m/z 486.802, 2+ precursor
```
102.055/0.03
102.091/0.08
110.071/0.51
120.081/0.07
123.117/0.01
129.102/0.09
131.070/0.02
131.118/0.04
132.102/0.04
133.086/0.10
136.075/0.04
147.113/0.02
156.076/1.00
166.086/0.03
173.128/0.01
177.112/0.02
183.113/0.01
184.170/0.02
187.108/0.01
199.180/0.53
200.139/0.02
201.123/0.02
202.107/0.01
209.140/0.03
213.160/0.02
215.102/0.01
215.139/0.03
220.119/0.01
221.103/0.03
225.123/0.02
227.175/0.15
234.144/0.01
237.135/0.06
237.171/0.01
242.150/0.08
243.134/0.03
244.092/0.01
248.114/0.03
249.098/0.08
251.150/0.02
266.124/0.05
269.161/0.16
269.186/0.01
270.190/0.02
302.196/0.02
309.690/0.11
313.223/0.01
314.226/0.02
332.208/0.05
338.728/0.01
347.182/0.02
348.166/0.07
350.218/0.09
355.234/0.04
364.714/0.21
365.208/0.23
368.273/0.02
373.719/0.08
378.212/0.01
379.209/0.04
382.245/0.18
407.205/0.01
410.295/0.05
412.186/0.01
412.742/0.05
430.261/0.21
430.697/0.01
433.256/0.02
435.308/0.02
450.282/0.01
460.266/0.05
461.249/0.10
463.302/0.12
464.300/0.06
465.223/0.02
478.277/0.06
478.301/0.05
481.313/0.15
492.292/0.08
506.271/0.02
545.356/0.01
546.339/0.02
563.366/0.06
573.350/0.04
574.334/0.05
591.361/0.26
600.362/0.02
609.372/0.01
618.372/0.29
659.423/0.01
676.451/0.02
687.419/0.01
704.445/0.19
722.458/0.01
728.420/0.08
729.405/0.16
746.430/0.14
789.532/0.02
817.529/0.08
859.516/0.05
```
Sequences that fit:
* LLQHVLLH (99%)
PTMs: none
Formula: C46H77N13O10
Intensity explained: 73%
Backbone bonds with an ion: 7 of 7
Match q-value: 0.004
Protein's organism: Homo sapiens
Annotated peaks: y1 = 156.076, y2 = 269.161, y3 = 382.245, y4 = 481.313, y5 = 618.372, y5^2+ = 309.690, y6 = 746.430, y6^2+ = 373.719, y7 = 859.516, y7^2+ = 430.261, b2 = 227.175, b3 = 355.234, b4 = 492.292, b5 = 591.361, b6 = 704.445, b7 = 817.529, y2-18 = 251.150, y4-18 = 463.302, y6-17 = 729.405, y6-17^2+ = 365.208, b5-18 = 573.350, b5-17 = 574.334, b6-17 = 687.419, a2 = 199.180, a4 = 464.300, a5 = 563.366, a6 = 676.451, a7 = 789.532, int(HV-28) = 209.140, int(VL) = 213.160, int(HV) = 237.135, int(LQ) = 242.150, int(QH) = 266.124, int(HVL) = 350.218, int(LQH) = 379.209, int(LQHV) = 478.277, H immonium = 110.071

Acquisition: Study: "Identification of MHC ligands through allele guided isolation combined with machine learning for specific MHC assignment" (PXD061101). Species sampled: Homo sapiens. No protease step here; the peptides were measured undigested. Note that the data were acquired on Q Exactive with HCD fragmentation.